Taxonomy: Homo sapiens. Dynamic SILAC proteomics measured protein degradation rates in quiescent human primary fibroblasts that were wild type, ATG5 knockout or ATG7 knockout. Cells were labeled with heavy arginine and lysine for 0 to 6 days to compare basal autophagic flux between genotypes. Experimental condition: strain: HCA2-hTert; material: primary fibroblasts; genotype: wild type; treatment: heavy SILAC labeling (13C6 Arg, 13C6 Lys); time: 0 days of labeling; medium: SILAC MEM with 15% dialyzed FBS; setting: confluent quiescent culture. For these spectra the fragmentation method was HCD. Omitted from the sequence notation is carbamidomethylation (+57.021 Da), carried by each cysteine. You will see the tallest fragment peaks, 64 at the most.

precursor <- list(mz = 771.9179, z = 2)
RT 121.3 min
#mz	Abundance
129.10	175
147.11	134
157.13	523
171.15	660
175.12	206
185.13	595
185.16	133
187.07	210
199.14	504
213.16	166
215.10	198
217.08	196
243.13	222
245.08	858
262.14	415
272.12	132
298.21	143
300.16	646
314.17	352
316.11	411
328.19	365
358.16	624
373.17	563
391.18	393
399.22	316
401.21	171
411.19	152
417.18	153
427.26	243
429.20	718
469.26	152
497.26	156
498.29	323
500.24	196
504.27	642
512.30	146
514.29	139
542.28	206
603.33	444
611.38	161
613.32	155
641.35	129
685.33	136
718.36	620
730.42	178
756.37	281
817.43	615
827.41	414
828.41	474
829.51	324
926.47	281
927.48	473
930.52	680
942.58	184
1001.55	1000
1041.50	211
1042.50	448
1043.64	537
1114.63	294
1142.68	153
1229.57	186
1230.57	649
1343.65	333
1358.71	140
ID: LADELALVDVIEDK
Chance of being right: 0.50
Other possibilities: LADELALVDVLEDK [0.50]
Leucine and isoleucine cannot be told apart here.
Ions assigned, assuming the first:
147.11  y1
262.14  y2
391.18  y3
504.27  y4
603.33  y5
718.36  y6
817.43  y7
930.52  y8
1001.55  y9
1114.63  y10
1358.71  y12
185.13  b2
300.16  b3
429.20  b4
542.28  b5
613.32  b6
129.10  y1-18
373.17  y3-18
411.19  b4-18
157.13  a2
514.29  a5
185.16  int LV-28
187.07  int AD
213.16  int LV
215.10  int VD
217.08  int DE-28
243.13  int EL
245.08  int DE
298.21  int LAL
314.17  int ELA
316.11  int ADE
328.19  int LVD
358.16  int DEL
427.26  int ELAL